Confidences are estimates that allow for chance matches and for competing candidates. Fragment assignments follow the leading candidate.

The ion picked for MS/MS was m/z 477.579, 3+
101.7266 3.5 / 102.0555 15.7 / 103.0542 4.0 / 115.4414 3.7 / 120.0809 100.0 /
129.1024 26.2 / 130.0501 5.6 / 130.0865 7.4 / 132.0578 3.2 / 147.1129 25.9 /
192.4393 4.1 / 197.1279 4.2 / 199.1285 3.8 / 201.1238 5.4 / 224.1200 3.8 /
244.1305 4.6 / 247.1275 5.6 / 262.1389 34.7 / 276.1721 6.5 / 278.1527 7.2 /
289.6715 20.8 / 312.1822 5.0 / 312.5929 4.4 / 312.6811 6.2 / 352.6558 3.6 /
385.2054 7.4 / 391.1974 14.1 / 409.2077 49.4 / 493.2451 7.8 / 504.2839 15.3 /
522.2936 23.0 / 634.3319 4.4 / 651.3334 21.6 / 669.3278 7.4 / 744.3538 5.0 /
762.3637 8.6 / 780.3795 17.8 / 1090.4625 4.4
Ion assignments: imm E (102.0555) | imm F (120.0809) | y1-H2O (129.1024) | y1-NH3 (130.0865) | y1 (147.1129) | y2-H2O (244.1305) | y2 (262.1389) | b2 (276.1721) | b3 (391.1974) | y3 (409.2077) | b4 (504.2839) | y4 (522.2936) | b5-NH3 (634.3319) | y5 (651.3334) | y6-H2O (762.3637) | b6 (780.3795)
ID: FKDIFQ[Deamidated]EIFDK
Chance of being right: 0.99
Other possibilities: none close
Modified residues: deamidation on Q6
Elemental formula: C69H99N13O20
Monoisotopic mass: 1429.7129 Da
Protein: Isocitrate dehydrogenase [NADP], mitochondrial (IDH2, P48735)
Residues: 262-272
Taxon: Homo sapiens
Order not shown by the fragments: F1-K2, F5-Q6

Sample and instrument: The sample material stems from Homo sapiens. Experimental condition: material: FFPE prostate tissue; extract: whole cell protein extract; method: super-SILAC spike-in, SAX fractionation, Q Exactive. Cleaved with trypsin. Precursor fragmentation: HCD.